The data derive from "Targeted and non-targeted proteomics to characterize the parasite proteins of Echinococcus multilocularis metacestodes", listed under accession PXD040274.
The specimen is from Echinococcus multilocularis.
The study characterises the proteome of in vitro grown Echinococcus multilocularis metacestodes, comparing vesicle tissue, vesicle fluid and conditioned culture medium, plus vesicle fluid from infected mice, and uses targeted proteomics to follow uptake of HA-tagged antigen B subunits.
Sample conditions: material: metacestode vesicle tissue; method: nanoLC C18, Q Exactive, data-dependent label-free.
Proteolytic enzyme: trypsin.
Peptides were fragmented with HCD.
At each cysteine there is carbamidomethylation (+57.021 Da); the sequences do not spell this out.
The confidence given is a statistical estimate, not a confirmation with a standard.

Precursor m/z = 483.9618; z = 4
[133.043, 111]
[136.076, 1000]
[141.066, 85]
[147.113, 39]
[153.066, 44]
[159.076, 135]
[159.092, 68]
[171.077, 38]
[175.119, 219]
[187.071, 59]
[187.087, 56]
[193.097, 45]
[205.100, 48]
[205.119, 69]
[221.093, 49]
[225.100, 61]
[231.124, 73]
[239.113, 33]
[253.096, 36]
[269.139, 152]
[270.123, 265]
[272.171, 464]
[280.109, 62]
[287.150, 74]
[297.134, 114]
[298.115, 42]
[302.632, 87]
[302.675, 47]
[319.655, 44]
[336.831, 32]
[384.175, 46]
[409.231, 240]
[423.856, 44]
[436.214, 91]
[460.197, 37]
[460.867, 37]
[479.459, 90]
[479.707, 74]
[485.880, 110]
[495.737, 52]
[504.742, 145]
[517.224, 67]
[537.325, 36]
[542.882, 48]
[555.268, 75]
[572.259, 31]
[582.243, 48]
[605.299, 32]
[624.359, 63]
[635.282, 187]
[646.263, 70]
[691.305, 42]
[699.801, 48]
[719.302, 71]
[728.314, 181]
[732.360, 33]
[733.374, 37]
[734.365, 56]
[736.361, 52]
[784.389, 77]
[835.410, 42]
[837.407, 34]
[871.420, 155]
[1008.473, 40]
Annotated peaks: y1 +R 175.119, y2 +P 272.171, y3 +H 409.231, y3²⁺ 205.119, y4 +K 537.325, y5 +S 624.359, y6 +C 784.389, y7 +S 871.420, y7²⁺ 436.214, y8 +H 1008.473, y8²⁺ 504.742, y8³⁺ 336.831, y9²⁺ +T 555.268, y10²⁺ +C 635.282, y10³⁺ 423.856, y11²⁺ +E 699.801, y12²⁺ +G 728.314, y12³⁺ 485.880, y8-H2O²⁺ 495.737, y12-H2O²⁺ 719.302, b2-H2O 297.134, b2-NH3 298.115, b3-H2O 460.197, b4-H2O 517.224, b5-H2O 646.263, a2 287.150, prec-H2O⁴⁺ 479.459, prec-NH3⁴⁺ 479.707, int. GE-CO 159.076, int. GE 187.071, int. YG-CO 193.097, int. YG 221.093, int. HS 225.100, int. TH 239.113, imm C(cam) 133.043, imm Y 136.076, imm W 159.092
Proposed peptide: QWYGECTHSCSKHPR
Match confidence: 99%
Mods: only the fixed ones
Mass error: +1.3 ppm
Bonds covered: 12 of 14
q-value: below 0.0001
Taxon: Echinococcus multilocularis